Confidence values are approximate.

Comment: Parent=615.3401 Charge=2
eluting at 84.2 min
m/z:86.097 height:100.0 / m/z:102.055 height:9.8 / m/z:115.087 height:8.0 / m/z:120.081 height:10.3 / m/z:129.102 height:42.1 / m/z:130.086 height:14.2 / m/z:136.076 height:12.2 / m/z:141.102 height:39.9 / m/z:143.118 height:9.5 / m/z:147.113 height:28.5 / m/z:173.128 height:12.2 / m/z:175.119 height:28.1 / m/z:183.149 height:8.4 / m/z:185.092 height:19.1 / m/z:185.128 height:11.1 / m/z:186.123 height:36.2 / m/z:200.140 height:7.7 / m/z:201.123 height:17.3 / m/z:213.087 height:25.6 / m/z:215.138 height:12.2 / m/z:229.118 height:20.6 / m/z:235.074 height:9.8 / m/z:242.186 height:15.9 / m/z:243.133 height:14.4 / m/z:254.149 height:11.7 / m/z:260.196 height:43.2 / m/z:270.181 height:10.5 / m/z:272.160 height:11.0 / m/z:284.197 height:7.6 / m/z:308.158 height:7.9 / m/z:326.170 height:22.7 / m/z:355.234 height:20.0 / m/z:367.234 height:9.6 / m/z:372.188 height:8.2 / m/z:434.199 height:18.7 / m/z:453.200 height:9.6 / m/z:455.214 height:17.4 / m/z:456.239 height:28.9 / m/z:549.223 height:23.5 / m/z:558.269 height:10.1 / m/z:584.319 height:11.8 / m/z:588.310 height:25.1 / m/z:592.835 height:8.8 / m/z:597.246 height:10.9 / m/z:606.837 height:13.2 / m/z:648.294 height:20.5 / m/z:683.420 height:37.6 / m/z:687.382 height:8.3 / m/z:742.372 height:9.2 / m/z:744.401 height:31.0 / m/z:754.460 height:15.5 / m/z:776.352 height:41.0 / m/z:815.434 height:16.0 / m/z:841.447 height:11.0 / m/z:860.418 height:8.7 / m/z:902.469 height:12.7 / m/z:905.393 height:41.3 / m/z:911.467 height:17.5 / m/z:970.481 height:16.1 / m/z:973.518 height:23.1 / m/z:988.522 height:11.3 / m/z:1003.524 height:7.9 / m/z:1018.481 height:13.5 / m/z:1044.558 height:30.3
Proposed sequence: K[+57.0215]ADQLEVELK, probability 0.80; else [+57.0215]-KADQLEVELK, probability 0.10
Localization is not certain.
Fragment assignments for the leading candidate: L/I immonium (86.10); E immonium (102.06); y1-18 (129.10); y1-17 (130.09); y1 (147.11); y2-18 (242.19); y2 (260.20); b3 (372.19); b6 (742.37); b7 (841.45); b8 (970.48); y8 (973.52); y9 (1044.56)

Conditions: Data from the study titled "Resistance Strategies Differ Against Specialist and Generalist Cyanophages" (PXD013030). Sample details: organism: Synechococcus; treatment: cyanophage infection. The digest was prepared with trypsin. Fragmentation: HCD; instrument: Q Exactive.